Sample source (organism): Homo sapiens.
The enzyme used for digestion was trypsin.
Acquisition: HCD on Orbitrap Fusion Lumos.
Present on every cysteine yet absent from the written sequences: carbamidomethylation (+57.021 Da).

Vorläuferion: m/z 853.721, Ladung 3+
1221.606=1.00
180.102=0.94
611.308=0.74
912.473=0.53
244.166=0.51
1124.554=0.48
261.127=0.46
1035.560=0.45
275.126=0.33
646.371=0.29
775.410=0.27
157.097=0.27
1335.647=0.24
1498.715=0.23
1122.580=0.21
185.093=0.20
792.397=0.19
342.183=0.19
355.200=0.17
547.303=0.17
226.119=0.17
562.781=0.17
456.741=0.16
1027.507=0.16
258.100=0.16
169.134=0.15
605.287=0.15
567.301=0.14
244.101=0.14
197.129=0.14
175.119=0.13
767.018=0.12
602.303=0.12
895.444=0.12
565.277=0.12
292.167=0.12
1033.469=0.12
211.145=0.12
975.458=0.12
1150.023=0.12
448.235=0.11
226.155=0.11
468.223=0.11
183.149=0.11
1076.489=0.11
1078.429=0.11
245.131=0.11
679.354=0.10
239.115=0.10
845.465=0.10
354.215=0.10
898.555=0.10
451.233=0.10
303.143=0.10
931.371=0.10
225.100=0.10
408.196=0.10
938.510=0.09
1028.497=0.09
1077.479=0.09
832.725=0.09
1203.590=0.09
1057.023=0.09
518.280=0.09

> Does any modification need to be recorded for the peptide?
Yes. The peptide carries the following: oxidation on M2 and deamidation on N5.

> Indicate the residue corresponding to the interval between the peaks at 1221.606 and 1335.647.
Between the peaks lies a gap of 114.041, matching asparagine (N), for which the residue mass is 114.043.

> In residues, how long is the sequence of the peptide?
The peptide has 21 residues.

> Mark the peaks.
175.119 y1 +R
448.235 y4 +AMA
547.303 y5 +V
646.371 y6 +V
775.410 y7 +E
912.473 y8 +H
456.741 y8(2+)
1027.507 y9 +D
1124.554 y10 +P
562.781 y10(2+)
1221.606 y11 +P
611.308 y11(2+)
1335.647 y12 +N
1498.715 y13 +Y
895.444 y15(2+) +YK
975.458 y16(2+) +C
1076.489 y18(2+) +SN[Deamidated]
1150.023 y19(2+) +F
767.018 y19(3+)
261.127 b2 +LM[Oxidation]
408.196 b3 +F
1203.590 y11-18
602.303 y11-18(2+)
197.129 b2-64
292.167 internal YK

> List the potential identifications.
LM[Oxidation]FSN[Deamidated]CYKYNPPDHEVVAMAR
How sure: fairly high, 95%
Next best: -